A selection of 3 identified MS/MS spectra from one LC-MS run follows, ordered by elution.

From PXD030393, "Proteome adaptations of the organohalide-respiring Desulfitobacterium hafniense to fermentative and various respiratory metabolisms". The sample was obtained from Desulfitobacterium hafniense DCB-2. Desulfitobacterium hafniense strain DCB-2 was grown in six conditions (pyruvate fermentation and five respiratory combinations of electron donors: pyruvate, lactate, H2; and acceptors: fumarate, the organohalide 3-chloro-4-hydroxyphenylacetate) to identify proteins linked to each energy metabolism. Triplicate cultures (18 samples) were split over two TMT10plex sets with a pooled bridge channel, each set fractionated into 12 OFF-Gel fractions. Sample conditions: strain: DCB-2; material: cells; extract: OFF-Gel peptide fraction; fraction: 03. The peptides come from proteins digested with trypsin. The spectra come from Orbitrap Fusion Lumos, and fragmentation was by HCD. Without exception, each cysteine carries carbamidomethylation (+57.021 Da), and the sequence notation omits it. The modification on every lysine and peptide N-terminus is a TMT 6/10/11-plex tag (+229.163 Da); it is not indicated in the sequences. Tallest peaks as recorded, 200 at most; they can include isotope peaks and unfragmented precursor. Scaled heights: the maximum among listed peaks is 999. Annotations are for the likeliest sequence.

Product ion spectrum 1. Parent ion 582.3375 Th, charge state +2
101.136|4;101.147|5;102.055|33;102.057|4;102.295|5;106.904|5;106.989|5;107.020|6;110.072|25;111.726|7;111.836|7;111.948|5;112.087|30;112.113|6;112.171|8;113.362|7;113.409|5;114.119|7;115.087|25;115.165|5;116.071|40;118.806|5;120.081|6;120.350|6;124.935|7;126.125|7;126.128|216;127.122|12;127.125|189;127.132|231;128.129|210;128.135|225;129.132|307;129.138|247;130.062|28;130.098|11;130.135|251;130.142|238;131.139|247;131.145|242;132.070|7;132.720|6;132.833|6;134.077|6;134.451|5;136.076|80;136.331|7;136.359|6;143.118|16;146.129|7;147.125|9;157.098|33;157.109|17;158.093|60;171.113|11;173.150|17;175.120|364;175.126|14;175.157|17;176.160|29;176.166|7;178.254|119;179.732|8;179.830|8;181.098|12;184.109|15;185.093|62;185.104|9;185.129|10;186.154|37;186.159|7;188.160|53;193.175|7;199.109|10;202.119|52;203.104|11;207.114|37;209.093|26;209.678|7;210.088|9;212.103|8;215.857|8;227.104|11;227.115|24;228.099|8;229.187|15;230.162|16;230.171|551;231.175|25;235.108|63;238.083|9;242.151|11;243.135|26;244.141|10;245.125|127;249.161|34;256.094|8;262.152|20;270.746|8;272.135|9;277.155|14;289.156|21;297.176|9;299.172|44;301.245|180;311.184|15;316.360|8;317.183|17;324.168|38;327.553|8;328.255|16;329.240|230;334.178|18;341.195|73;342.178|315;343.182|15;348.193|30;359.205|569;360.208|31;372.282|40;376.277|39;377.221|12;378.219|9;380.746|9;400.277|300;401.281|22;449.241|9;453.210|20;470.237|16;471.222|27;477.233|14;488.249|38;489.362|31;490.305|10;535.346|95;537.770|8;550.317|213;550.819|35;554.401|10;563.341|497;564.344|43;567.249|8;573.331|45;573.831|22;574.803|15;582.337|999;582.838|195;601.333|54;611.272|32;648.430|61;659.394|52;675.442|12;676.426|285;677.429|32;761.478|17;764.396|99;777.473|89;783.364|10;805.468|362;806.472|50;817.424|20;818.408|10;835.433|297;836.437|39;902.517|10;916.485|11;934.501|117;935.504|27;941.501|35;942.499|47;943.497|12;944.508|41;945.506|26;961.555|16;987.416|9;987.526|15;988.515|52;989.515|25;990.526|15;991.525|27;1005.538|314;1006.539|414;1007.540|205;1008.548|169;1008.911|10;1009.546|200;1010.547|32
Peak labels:
102.055: Imm-E
112.087: Imm-R-NH3
126.125: tag reporter
126.128: tag reporter
127.122: tag reporter
127.125: tag reporter
127.132: tag reporter
128.129: tag reporter
128.135: tag reporter
129.132: tag reporter
129.138: tag reporter
130.135: tag reporter
130.142: tag reporter
131.139: tag reporter
131.145: tag reporter
136.076: Imm-Y
157.098: internal PS-CO
157.109: y1-H2O+
158.093: y1-NH3+
175.120: y1+
185.093: internal PS
199.109: internal EP-CO
207.114: internal AY-CO
209.093: internal EP-H2O
227.104: internal EP
230.171: whole tag
231.175: whole tag isotope
235.108: internal AY
243.135: internal IE
244.141: y2-H2O+
245.125: y2-NH3+
249.161: internal YI-CO
262.152: y2+
277.155: internal YI
301.245: a1+
329.240: b1+
341.195: y3-H2O+
342.178: y3-NH3+
343.182: y3-NH3+ isotope
348.193: internal AYI
359.205: y3+
360.208: y3+ isotope
372.282: a2+
400.277: b2+
401.281: b2+ isotope
470.237: y4-H2O+
471.222: y4-NH3+
477.233: internal AYIE
488.249: y4+
535.346: a3+
563.341: b3+
564.344: b3+ isotope
573.331: parent-H2O++
573.831: parent-H2O++ isotope
582.337: parent++
582.838: parent++ isotope
601.333: y5+
648.430: a4+
676.426: b4+
677.429: b4+ isotope
764.396: y6+
777.473: a5+
805.468: b5+
806.472: b5+ isotope
817.424: y7-H2O+
818.408: y7-NH3+
835.433: y7+
836.437: y7+ isotope
902.517: b6+
Peptide: VAYIEPSR
Confidence in the match: firm
Molecular formula: C50[13C]4H87N12[15N]O15; Matched intensity: 73%; Cleavages seen: 7 of 7; Organism: Desulfitobacterium hafniense; Order not fixed by the main ion series: none

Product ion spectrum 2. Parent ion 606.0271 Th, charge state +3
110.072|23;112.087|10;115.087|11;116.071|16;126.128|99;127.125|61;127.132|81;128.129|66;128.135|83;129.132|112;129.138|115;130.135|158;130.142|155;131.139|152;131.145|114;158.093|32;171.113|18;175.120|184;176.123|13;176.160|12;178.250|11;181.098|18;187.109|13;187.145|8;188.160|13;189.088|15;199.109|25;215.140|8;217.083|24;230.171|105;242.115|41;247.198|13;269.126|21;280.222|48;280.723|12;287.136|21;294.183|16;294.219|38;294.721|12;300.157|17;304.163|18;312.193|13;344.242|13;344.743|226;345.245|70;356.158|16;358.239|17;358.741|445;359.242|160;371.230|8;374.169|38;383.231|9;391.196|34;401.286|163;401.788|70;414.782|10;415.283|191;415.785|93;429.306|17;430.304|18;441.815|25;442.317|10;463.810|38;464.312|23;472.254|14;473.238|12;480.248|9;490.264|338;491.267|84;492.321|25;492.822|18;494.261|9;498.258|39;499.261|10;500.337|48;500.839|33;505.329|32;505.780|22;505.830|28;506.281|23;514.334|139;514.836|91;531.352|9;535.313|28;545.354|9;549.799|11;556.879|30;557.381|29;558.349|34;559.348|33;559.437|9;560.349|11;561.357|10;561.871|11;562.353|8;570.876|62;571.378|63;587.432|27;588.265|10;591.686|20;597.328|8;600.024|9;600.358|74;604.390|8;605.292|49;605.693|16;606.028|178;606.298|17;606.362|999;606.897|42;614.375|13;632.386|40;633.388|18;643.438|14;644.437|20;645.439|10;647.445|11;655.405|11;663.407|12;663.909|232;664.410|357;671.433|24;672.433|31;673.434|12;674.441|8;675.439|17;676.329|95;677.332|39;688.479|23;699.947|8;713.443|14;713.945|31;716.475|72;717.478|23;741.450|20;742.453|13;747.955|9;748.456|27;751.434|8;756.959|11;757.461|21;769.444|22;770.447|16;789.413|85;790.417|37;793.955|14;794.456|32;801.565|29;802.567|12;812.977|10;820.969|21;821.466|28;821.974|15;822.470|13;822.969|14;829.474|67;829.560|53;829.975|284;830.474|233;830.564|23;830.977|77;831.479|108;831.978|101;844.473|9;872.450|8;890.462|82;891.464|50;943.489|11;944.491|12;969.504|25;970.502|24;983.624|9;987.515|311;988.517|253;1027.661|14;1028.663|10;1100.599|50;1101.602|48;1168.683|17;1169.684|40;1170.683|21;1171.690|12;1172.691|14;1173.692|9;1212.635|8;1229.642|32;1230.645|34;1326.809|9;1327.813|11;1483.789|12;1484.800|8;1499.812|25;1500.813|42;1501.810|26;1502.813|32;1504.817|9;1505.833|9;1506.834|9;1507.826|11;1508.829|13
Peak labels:
112.087: Imm-R-NH3
126.128: tag reporter
127.125: tag reporter
127.132: tag reporter
128.129: tag reporter
128.135: tag reporter
129.132: tag reporter
129.138: tag reporter
130.135: tag reporter
130.142: tag reporter
131.139: tag reporter
131.145: tag reporter
158.093: y1-NH3+
171.113: internal PT-CO
175.120: y1+
176.123: y1+ isotope
181.098: internal PT-H2O
187.109: internal VS
187.145: internal TL-CO
189.088: internal SE-CO
199.109: internal PT
215.140: internal TL
217.083: internal SE
230.171: whole tag
287.136: y2-NH3+
294.183: internal LPT-H2O
294.219: b1++
294.721: b1++ isotope
300.157: internal LAD
304.163: y2+
312.193: internal LPT
358.741: b2++
359.242: b2++ isotope
374.169: y3-NH3+
383.231: internal PTLA
391.196: y3+
415.283: b3++
415.785: b3++ isotope
463.810: b4++
464.312: b4++ isotope
472.254: y4-H2O+
473.238: y4-NH3+
490.264: y4+
491.267: y4+ isotope
494.261: y9++
498.258: internal PTLAD
499.261: internal PTLAD isotope
505.329: b5-H2O++
505.830: b5-H2O++ isotope
514.334: b5++
514.836: b5++ isotope
559.437: a1+
561.871: b6-H2O++
570.876: b6++
571.378: b6++ isotope
587.432: b1+
588.265: y5-NH3+
597.328: internal PTLADV
600.024: parent-H2O+++
606.028: parent+++
663.909: b8++
664.410: b8++ isotope
676.329: y6+
677.332: y6+ isotope
688.479: a2+
713.443: b9++
716.475: b2+
717.478: b2+ isotope
747.955: b10-H2O++
756.959: b10++
757.461: b10++ isotope
789.413: y7+
790.417: y7+ isotope
801.565: a3+
802.567: a3+ isotope
829.560: b3+
830.564: b3+ isotope
872.450: y8-H2O+
890.462: y8+
891.464: y8+ isotope
969.504: y9-H2O+
970.502: y9-H2O+ isotope
987.515: y9+
988.517: y9+ isotope
1027.661: b5+
1028.663: b5+ isotope
1100.599: y10+
1101.602: y10+ isotope
1229.642: y11+
1230.645: y11+ isotope
1326.809: b8+
1327.813: b8+ isotope
Peptide: KELPTLADVSER
Confidence in the match: firm
Molecular formula: C74[13C]8H140N18[15N]2O25; Matched intensity: 59%; Cleavages seen: 10 of 11; Organism: Desulfitobacterium hafniense; Order not fixed by the main ion series: A7-D8

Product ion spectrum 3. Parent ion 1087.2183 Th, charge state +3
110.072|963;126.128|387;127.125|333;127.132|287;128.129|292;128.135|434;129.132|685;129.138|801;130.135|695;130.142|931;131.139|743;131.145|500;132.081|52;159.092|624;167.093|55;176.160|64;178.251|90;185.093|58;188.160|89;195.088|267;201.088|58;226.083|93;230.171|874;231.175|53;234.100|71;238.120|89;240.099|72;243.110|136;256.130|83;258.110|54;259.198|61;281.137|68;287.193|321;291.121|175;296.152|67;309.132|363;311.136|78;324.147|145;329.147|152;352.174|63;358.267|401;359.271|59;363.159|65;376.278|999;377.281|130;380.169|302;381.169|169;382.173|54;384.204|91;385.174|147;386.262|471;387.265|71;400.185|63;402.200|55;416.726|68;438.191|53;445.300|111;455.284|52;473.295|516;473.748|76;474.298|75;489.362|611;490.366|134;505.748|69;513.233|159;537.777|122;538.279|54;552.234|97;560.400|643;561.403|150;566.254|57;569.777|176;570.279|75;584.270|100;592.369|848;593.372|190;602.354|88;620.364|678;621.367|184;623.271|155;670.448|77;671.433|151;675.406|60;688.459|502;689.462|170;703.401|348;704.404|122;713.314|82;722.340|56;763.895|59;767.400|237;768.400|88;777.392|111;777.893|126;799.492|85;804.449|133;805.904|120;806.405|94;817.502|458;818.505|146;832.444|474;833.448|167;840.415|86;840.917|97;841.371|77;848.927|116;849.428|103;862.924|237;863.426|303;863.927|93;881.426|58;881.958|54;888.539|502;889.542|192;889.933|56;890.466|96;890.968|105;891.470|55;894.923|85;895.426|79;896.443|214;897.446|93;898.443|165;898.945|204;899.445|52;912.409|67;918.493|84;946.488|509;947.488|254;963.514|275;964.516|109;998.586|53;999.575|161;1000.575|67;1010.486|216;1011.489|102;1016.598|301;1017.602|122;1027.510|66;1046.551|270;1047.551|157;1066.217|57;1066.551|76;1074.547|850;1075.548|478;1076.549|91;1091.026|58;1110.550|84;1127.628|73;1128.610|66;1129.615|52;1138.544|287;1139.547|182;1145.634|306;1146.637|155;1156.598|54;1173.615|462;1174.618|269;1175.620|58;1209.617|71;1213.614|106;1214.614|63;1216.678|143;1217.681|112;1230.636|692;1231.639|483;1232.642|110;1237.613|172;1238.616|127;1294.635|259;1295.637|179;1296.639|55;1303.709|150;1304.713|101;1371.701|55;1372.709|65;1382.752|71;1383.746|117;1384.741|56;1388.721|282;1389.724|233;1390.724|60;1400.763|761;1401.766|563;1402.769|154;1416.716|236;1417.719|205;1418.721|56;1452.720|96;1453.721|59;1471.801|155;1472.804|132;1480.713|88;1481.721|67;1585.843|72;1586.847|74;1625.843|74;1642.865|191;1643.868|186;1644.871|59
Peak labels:
110.072: Imm-H
126.128: tag reporter
127.125: tag reporter
127.132: tag reporter
128.129: tag reporter
128.135: tag reporter
129.132: tag reporter
129.138: tag reporter
130.135: tag reporter
130.142: tag reporter
131.139: tag reporter
131.145: tag reporter
159.092: Imm-W
167.093: internal HG-CO
185.093: internal PS
195.088: internal HG
201.088: internal AE
230.171: whole tag
231.175: whole tag isotope
238.120: internal APS-H2O
240.099: internal EQ-H2O
243.110: internal NQ
256.130: internal APS
258.110: internal EQ
259.198: a1+
287.193: b1+
296.152: internal WH-CO
309.132: internal HGN
311.136: internal AEQ-H2O
324.147: internal WH
329.147: internal AEQ
358.267: a2+
359.271: a2+ isotope
376.278: y1+
377.281: y1+ isotope
380.169: internal HGNA
381.169: internal GWH
382.173: internal GWH isotope
385.174: internal PSAE
386.262: b2+
387.265: b2+ isotope
400.185: internal AEQA
438.191: internal GWHG
445.300: a3+
455.284: b3-H2O+
473.295: b3+
474.298: b3+ isotope
489.362: y2+
490.366: y2+ isotope
513.233: internal PSAEQ
560.400: y3+
561.403: y3+ isotope
584.270: internal PSAEQA
592.369: a4+
593.372: a4+ isotope
602.354: b4-H2O+
620.364: b4+
621.367: b4+ isotope
670.448: y4-H2O+
671.433: y4-NH3+
688.459: y4+
689.462: y4+ isotope
703.401: b5-CH4SO+
704.404: b5-CH4SO+ isotope
767.400: b5+
768.400: b5+ isotope
799.492: y5-H2O+
817.502: y5+
818.505: y5+ isotope
832.444: b6-CH4SO+
833.448: b6-CH4SO+ isotope
881.958: y15-NH3++
888.539: y6+
889.542: y6+ isotope
890.466: y15++
890.968: y15++ isotope
891.470: y15++ 2nd isotope
894.923: b14++
895.426: b14++ isotope
896.443: b6+
897.446: b6+ isotope
946.488: b7-CH4SO+
947.488: b7-CH4SO+ isotope
998.586: y7-H2O+
999.575: y7-NH3+
1000.575: y7-NH3+ isotope
1010.486: b7+
1011.489: b7+ isotope
1016.598: y7+
1017.602: y7+ isotope
1074.547: b8-CH4SO+
1075.548: b8-CH4SO+ isotope
1076.549: b8-CH4SO+ 2nd isotope
1110.550: a8+
1127.628: y8-H2O+
1128.610: y8-NH3+
1129.615: y8-NH3+ isotope
1138.544: b8+
1139.547: b8+ isotope
1145.634: y8+
1146.637: y8+ isotope
1173.615: b9-CH4SO+
1174.618: b9-CH4SO+ isotope
1175.620: b9-CH4SO+ 2nd isotope
1209.617: a9+
1216.678: y9+
1217.681: y9+ isotope
1230.636: b10-CH4SO+
1231.639: b10-CH4SO+ isotope
1232.642: b10-CH4SO+ 2nd isotope
1237.613: b9+
1238.616: b9+ isotope
1294.635: b10+
1295.637: b10+ isotope
1296.639: b10+ 2nd isotope
1303.709: y10+
1304.713: y10+ isotope
1382.752: y11-H2O+
1383.746: y11-NH3+
1384.741: y11-NH3+ isotope
1400.763: y11+
1401.766: y11+ isotope
1402.769: y11+ 2nd isotope
1416.716: b11-CH4SO+
1417.719: b11-CH4SO+ isotope
1418.721: b11-CH4SO+ 2nd isotope
1452.720: a11+
1453.721: a11+ isotope
1471.801: y12+
1472.804: y12+ isotope
1480.713: b11+
1481.721: b11+ isotope
1585.843: y13+
1586.847: y13+ isotope
1625.843: y14-NH3+
1642.865: y14+
1643.868: y14+ isotope
1644.871: y14+ 2nd isotope
Peptide: GVSFM(ox)ENQVGWHGNAPSAEQAEQALK
Confidence in the match: firm
Molecular formula: C136[13C]8H221N37[15N]2O45S; Matched intensity: 84%; Cleavages seen: 25 of 25; Organism: Desulfitobacterium hafniense; Order not fixed by the main ion series: none